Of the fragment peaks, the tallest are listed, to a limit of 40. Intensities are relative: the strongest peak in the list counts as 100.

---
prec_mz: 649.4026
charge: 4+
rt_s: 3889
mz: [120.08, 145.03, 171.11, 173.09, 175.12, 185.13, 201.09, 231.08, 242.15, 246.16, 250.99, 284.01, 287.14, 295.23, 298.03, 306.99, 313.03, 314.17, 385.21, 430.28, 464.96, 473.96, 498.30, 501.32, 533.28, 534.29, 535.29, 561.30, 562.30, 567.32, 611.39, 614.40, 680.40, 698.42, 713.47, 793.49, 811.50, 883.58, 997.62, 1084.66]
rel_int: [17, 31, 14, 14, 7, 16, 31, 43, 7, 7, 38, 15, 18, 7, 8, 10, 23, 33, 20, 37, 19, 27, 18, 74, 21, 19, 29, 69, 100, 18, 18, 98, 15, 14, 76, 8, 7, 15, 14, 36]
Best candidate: AELALLSIVFVAVALSNGLVLAALAR, probability 0.99
Theoretical neutral mass: 2593.5571 Da | Mass error: +9.3 ppm | Intensity explained: 55% | Bonds covered: 16 of 25 | From protein: Vasopressin V2 receptor (AVPR2, P30518) | Protein positions: 39-64 | Residues whose order the peaks leave open: A1-E2, V9-L15, G18-L19, A23-L24
Explained peaks: 120.08 [immonium F], 171.11 [VA internal], 173.09 [a2+], 175.12 [y1+], 185.13 [LA internal], 201.09 [b2+], 242.15 [AVA internal], 246.16 [y2+], 314.17 [b3+], 385.21 [b4+], 430.28 [y4+], 498.30 [b5+], 501.32 [y5+], 611.39 [b6+], 614.40 [y6+], 680.40 [b7-H2O+], 698.42 [b7+], 713.47 [y7+], 793.49 [b8-H2O+], 811.50 [b8+], 883.58 [y9+], 997.62 [y10+], 1084.66 [y11+]

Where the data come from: Material from Homo sapiens was analysed. The protease used was trypsin. The method of fragmentation was HCD.